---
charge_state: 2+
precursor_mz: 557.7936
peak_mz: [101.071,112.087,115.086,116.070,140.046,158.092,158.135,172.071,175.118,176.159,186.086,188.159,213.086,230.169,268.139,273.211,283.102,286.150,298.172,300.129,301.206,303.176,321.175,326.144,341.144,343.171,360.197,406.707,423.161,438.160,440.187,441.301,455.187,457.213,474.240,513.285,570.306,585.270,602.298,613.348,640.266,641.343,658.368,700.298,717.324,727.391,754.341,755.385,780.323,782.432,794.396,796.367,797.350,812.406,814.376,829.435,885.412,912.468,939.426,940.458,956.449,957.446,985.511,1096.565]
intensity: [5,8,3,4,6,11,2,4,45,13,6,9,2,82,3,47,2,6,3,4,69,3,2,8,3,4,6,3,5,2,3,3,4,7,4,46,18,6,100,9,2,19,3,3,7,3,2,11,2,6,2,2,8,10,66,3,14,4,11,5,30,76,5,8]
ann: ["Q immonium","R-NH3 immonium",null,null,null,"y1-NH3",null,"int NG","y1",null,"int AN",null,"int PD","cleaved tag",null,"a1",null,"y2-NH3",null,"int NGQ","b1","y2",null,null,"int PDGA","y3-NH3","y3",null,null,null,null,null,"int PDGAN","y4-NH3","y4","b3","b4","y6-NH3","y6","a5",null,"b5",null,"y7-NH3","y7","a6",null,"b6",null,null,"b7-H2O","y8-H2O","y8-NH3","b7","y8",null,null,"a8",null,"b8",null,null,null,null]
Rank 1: [+229.1629]-APDGANGQR
Est. probability: 99%
Also possible: none close
Mods: a TMT 6/10/11-plex tag on the N-terminus; Molecular formula: C42[13C]4H76N15[15N]O16; Theoretical neutral mass: 1113.5730 Da; Precursor error: -0.3 ppm; Bond coverage: 8 of 8; From protein: Fibrillar collagen NC1 domain-containing protein (NEMVEDRAFT_v1g240903, A7RV65); Position in protein: 366-374

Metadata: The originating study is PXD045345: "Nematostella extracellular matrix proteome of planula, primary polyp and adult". The sample under study is from Nematostella vectensis. The sample: material: decellularized mesoglea (extracellular matrix). The sample was digested using trypsin. Measured on Q Exactive.